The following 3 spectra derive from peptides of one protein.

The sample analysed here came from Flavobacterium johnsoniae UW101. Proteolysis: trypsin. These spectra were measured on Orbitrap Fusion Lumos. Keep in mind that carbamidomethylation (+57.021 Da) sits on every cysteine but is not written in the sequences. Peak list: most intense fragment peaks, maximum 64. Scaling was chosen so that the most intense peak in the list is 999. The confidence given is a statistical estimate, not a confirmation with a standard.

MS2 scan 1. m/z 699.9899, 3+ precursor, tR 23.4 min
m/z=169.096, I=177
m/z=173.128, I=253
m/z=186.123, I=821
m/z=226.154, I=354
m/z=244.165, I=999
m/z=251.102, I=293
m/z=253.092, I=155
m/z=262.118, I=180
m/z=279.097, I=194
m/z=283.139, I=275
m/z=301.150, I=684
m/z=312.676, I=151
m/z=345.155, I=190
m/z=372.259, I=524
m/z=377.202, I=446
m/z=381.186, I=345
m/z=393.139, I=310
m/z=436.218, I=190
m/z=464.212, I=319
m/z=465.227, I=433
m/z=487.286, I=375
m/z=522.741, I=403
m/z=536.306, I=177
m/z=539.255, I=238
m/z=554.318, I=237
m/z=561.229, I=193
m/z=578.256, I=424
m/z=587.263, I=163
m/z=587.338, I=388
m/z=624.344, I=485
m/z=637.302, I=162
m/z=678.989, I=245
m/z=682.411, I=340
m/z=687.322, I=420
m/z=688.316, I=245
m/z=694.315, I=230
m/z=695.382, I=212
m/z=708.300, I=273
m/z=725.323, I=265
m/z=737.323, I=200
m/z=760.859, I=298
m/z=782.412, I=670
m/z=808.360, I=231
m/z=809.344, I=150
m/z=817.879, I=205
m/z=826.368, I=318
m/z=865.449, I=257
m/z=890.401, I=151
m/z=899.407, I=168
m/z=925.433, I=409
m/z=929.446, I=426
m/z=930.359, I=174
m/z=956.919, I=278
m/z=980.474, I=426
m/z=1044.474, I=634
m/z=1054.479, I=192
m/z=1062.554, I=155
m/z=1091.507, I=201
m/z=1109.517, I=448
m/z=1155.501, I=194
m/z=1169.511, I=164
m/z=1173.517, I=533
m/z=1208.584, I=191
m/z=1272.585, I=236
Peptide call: GKDYNFTVEN(deam)M(ox)SAHDKPK (secure, 99%)
What each peak is:
b2-17: 169.10
b2: 186.12
y2-18: 226.15
y2: 244.17
internal DY-28: 251.10
internal HD: 253.09
internal NF: 262.12
internal DY: 279.10
b3-18: 283.14
b3: 301.15
y5(2+): 312.68
y3: 372.26
internal HDK: 381.19
internal DYN: 393.14
a4: 436.22
b4: 464.21
y8(2+): 465.23
y4: 487.29
y9(2+): 522.74
b5-17: 561.23
b5: 578.26
y10(2+): 587.26
y5: 624.34
y12(2+): 687.32
precursor-17(3+): 694.32
y6: 695.38
b6-17: 708.30
b6: 725.32
y13(2+): 760.86
y7: 782.41
b7-18: 808.36
b7-17: 809.34
y14(2+): 817.88
b7: 826.37
y8-64: 865.45
y15-18(2+): 890.40
y15(2+): 899.41
b8: 925.43
y8: 929.45
y16(2+): 956.92
y9-64: 980.47
y9: 1044.47
b9: 1054.48
y10-64: 1109.52
y10-18: 1155.50
b10: 1169.51
y10: 1173.52
y11-64: 1208.58
y11: 1272.59

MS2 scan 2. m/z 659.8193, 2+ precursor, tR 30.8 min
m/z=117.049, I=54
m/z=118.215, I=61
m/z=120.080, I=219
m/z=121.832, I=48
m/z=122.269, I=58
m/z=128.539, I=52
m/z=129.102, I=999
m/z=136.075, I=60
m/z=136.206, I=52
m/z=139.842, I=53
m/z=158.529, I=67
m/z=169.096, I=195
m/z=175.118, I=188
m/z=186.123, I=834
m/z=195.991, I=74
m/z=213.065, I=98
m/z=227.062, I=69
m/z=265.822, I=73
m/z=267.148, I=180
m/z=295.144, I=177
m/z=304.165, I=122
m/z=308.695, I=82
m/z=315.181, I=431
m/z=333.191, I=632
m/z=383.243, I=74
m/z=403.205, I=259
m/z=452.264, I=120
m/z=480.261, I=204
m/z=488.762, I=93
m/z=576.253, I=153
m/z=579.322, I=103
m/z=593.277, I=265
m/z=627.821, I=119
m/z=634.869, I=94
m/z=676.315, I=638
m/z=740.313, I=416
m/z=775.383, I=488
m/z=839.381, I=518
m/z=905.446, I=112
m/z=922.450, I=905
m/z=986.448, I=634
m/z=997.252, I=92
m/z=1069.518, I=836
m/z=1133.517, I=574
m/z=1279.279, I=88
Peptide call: GKFFVM(ox)W(kyn)GGNR (probable, 90%)
What each peak is:
immonium F: 120.08
b2-17: 169.10
y1: 175.12
b2: 186.12
internal FF-28: 267.15
internal FF: 295.14
b3-18: 315.18
b3: 333.19
y4: 403.21
a4: 452.26
b4: 480.26
y5-17: 576.25
b5: 579.32
y5: 593.28
precursor-64(2+): 627.82
y6-64: 676.32
y6: 740.31
y7-64: 775.38
y7: 839.38
y8-64: 922.45
y8: 986.45
y9-64: 1069.52
y9: 1133.52

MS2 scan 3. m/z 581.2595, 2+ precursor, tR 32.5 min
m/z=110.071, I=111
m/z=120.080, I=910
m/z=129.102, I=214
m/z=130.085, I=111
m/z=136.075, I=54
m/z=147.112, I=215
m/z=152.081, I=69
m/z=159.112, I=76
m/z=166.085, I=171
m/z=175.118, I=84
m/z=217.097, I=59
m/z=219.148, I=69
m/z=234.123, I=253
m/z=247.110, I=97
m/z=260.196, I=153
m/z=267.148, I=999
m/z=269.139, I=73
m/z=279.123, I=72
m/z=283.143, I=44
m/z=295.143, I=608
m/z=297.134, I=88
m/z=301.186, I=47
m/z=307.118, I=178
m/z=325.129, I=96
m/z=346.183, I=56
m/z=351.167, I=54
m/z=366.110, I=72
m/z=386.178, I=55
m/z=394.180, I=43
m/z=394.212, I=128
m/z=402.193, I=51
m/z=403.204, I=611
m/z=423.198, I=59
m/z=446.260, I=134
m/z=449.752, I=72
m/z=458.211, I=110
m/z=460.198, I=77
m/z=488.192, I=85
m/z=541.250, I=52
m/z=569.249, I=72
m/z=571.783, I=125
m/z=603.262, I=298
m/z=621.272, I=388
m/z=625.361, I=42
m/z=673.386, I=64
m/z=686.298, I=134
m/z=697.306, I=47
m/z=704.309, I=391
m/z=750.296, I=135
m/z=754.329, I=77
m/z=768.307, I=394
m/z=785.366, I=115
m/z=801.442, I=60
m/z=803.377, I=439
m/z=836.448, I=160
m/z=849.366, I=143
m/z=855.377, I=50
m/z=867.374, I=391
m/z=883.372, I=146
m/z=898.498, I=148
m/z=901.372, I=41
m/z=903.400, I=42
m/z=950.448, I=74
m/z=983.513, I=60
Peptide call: FFVM(ox)W(diox)GGNR (probable, 90%)
What each peak is:
immonium F: 120.08
y1: 175.12
internal VM(ox): 247.11
a2: 267.15
b2: 295.14
y3: 346.18
internal M(ox)W(diox): 366.11
y4-17: 386.18
internal FVM(ox): 394.18
b3: 394.21
y4: 403.20
b4: 541.25
y5: 621.27
y6-64: 704.31
y6: 768.31
y7-64: 803.38
y7: 867.37
y8-64: 950.45

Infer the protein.
Outermembrane protein (Fjoh_3514, A5FE38).

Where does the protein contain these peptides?
GKFFVMWGGNR (34-44), FFVMWGGNR (36-44), GKDYNFTVENMSAHDKPK (56-73).

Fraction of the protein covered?
29 of 301 residues, which is 10%.